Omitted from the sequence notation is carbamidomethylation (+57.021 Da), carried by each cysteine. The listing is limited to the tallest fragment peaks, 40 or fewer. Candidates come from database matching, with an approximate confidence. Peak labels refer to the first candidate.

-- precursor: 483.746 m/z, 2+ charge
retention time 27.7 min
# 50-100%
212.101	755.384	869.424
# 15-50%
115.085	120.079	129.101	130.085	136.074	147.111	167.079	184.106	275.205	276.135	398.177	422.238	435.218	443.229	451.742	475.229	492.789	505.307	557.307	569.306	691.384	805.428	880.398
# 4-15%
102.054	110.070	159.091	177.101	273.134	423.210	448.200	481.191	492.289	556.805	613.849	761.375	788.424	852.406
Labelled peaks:
y1	147.111
y2	275.205
y3	422.238
y4	569.306
y5	755.384
y6	869.424
y6++	435.218
b2	212.101
b3	398.177
y1-H2O	129.101
y1-NH3	130.085
y4-CH4SO	505.307
y5-CH4SO	691.384
y6-CH4SO	805.428
y6-NH3	852.406
a2	184.106
parent-CH4SO++	451.742
parent-NH3++	475.229
int. M(ox)K	276.135
F immonium	120.079
W immonium	159.091
ID: PNWFM(ox)KK (high)
Modified residues: oxidation on M5; Elemental formula: C46H67N11O10S; Calculated mass: 965.4793 Da; Protein: Transgelin (TAGLN, Q01995); Residues: 149-155; Species: Homo sapiens; Residues whose order the peaks leave open: none

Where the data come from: Species sampled: Homo sapiens. MS/MS fragmentation: HCD.